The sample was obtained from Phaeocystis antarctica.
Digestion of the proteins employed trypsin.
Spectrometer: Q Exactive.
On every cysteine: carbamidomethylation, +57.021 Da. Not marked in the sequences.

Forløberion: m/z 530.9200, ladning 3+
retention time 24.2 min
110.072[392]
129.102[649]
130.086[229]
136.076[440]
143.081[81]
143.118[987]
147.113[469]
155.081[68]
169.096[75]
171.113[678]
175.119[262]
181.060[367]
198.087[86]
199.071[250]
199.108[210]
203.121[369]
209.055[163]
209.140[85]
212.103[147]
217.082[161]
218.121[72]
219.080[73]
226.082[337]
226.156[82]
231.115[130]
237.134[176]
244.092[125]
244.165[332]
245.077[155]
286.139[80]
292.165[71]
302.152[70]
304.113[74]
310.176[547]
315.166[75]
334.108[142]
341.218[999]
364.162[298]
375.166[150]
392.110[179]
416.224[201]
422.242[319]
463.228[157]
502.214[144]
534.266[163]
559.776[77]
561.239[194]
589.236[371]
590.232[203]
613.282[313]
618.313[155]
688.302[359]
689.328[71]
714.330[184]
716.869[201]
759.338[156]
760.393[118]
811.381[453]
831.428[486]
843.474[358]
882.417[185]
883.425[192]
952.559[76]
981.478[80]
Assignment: AVDEM(ox)ADPNYKPPK (prob. 0.90)
Molecular formula: C69H107N17O24S
Calculated mass: 1589.7396 Da
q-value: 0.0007
Species: Phaeocystis antarctica
Precursor neutral mass: 1589.738 Da
Stretches of unproven order: A1-V2, E4-D7, P8-K11
Fragment matches: 147.11 = y1 | 244.17 = y2 | 341.22 = y3 | 843.47 = y7 | 422.24 = y7(2+) | 171.11 = b2 | 286.14 = b3 | 129.10 = y1-H2O | 130.09 = y1-NH3 | 226.16 = y2-H2O | 143.12 = a2 | 334.11 = int. M(ox)AD | 375.17 = int. PNY | 392.11 = int. DEM(ox) | 136.08 = imm Y
Probably mixed in: ENPEHVAPTSTDYK/3 at m/z 529.91, with 244.09 = b2 | 310.18 = y2 | 613.28 = y5 | 714.33 = y6 | 811.38 = y7 | 882.42 = y8